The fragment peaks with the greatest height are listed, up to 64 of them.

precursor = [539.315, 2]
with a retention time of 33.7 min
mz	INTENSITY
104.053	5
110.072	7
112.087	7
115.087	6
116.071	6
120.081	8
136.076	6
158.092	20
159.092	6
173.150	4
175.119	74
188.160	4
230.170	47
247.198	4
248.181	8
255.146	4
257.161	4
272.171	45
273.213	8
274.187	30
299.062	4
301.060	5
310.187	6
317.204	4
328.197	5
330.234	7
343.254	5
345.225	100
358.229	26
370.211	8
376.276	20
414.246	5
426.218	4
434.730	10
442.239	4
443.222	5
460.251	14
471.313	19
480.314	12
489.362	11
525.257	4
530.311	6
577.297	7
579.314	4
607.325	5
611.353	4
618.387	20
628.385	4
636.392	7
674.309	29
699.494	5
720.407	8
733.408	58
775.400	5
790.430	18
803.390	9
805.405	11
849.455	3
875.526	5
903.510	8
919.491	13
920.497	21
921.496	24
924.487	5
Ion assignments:
- 112.09: immonium R-NH3
- 120.08: immonium F
- 158.09: y1-NH3
- 175.12: y1
- 230.17: intact tag
- 328.20: y3-NH3
- 330.23: a1
- 345.23: y3
- 358.23: b1
- 442.24: y4-H2O
- 443.22: y4-NH3
- 460.25: y4
- 471.31: b2
- 530.31: p-H2O^2+
- 607.33: y5
- 618.39: b3
- 720.41: y6
- 733.41: b4
- 790.43: b5
- 903.51: b6
Likeliest peptide: [TMT6plex]-QLFN[Deamidated]GLR, 0.99
Modifications: a TMT 6/10/11-plex tag on the N-terminus and deamidation on N4
Share of listed intensity explained: 53%
Cleavages seen: 6 of 6
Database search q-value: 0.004
Source protein: Protein SCAI (Scai, Q8C8N2)
Position in protein: 71-77
Taxon: Mus musculus
Measured neutral mass: 1076.615 Da

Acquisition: organism=Mus musculus. Experimental condition: material: brain; tmt mix: wobbler and wild type; fraction: 12. Digestion: trypsin. Spectra from Q Exactive.